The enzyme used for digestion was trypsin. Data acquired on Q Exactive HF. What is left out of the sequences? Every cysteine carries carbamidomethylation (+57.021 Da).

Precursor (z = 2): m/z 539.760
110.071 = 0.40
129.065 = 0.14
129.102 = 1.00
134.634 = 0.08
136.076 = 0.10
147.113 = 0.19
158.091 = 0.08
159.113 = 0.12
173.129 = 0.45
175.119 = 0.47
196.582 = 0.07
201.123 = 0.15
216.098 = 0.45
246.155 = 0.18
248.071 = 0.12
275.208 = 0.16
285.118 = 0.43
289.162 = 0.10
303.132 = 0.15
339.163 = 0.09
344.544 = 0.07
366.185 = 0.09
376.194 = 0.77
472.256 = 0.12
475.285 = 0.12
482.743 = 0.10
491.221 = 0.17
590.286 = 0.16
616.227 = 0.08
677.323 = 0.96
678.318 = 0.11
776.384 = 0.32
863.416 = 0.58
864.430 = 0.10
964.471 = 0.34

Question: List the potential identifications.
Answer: TNSVSVDGGSR
Certainty: 99%

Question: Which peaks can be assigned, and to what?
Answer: 677.32: y7, 376.19: y4, 863.42: y9, 175.12: y1, 216.10: b2, 285.12: b3-H2O, 776.38: y8, 491.22: y5, 590.29: y6, 303.13: b3, 339.16: y7^2, 158.09: y1-NH3